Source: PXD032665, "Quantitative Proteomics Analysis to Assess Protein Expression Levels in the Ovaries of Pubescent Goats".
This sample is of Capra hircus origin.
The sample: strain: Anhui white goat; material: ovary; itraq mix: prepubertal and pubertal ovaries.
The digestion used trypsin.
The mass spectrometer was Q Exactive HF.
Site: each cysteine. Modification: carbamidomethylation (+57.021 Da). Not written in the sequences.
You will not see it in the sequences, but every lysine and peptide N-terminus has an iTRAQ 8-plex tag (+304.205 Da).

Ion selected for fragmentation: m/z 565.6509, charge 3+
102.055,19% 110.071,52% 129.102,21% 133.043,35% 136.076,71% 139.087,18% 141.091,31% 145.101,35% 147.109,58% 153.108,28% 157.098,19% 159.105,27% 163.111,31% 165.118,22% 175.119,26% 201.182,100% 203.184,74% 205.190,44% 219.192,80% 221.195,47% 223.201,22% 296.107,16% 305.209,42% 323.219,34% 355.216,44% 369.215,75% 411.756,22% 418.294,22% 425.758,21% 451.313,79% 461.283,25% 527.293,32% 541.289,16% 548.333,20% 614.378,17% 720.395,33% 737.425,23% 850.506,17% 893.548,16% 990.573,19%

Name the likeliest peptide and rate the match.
{"RFEIACYK": "confident"}

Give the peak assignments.
451.31: y1, 614.38: y2, 737.43: b3, 369.22: b3^2, 850.51: b4, 425.76: b4^2, 461.28: b5^2, 541.29: b6^2, 720.40: b3-17, 102.06: Imm-E, 133.04: Imm-C(cam), 136.08: Imm-Y, 305.21: whole tag

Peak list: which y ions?
y1 and y2.

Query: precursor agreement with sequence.
The calculated value is m/z 565.6551, and the resulting error is -7.5 ppm.

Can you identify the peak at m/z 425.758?
Ion b4^2 is the peak at m/z 425.758: the first 4 residues (RFEI), charge 2+.

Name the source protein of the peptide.
Ribosome maturation protein SBDS (SBDS, A0A8C2RQE0), residues 26 to 33.